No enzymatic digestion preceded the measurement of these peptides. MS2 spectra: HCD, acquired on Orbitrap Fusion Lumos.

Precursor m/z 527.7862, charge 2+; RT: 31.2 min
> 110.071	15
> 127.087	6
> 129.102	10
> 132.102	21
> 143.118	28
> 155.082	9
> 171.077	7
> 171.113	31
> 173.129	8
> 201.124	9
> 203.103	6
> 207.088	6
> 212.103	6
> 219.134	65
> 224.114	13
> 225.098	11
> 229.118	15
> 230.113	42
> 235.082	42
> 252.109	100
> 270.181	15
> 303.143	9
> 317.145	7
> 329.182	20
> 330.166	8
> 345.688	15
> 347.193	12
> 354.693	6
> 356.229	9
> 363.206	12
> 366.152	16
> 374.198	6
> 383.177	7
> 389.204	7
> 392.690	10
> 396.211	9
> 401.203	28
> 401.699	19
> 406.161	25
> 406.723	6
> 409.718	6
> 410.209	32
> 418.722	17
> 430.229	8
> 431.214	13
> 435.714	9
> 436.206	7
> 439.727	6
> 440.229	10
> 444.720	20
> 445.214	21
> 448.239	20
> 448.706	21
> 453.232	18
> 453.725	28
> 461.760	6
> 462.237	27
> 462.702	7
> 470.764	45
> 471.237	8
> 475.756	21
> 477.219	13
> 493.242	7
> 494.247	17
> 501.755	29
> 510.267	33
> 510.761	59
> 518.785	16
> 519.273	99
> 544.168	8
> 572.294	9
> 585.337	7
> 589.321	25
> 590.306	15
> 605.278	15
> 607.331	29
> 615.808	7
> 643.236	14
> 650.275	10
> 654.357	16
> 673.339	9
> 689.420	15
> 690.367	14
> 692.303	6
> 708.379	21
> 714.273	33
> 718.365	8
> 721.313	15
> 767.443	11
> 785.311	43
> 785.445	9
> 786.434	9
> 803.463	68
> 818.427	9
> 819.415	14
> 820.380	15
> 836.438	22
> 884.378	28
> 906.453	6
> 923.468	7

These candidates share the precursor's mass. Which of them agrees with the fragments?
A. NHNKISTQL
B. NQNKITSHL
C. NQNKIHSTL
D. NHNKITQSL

Choose D, NHNKITQSL. Matches (b and y ions) = 11 for A, 4 for B, 4 for C and 17 for D.

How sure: 99%
Fragment ions: 252.11 b2+ | 519.27 precursor-NH3++ | 803.46 y7+ | 219.13 y2+ | 470.76 y8++ | 230.11 int. TQ | 235.08 b2-NH3+ | 410.21 b7-NH3++ | 607.33 b5+ | 453.73 b8-NH3++ | 462.24 b8++ | 589.32 b5-H2O+ | 836.44 b7+ | 708.38 b6+ | 132.10 y1+ | 448.24 y4+ | 329.18 y3-H2O+ | 453.23 b8-H2O++ | 418.72 b7++ | 494.25 b4+ | 366.15 b3+ | 518.79 precursor-H2O++ | 110.07 immonium H | 345.69 b6-H2O++ | 590.31 b5-NH3+ | 689.42 y6+ | 819.42 b7-NH3+ | 690.37 b6-H2O+ | 477.22 b4-NH3+ | 431.21 y4-NH3+ | 224.11 a2+ | 347.19 y3+ | 356.23 int. NKI | 785.45 y7-H2O+ | 786.43 y7-NH3+ | 201.12 y2-H2O+ | 818.43 b7-H2O+ | 330.17 y3-NH3+ | 430.23 y4-H2O+ | 923.47 b8+ | 317.15 int. TQS | 409.72 b7-H2O++ | 354.69 b6++ | 461.76 y8-H2O++ | 212.10 int. TQ-H2O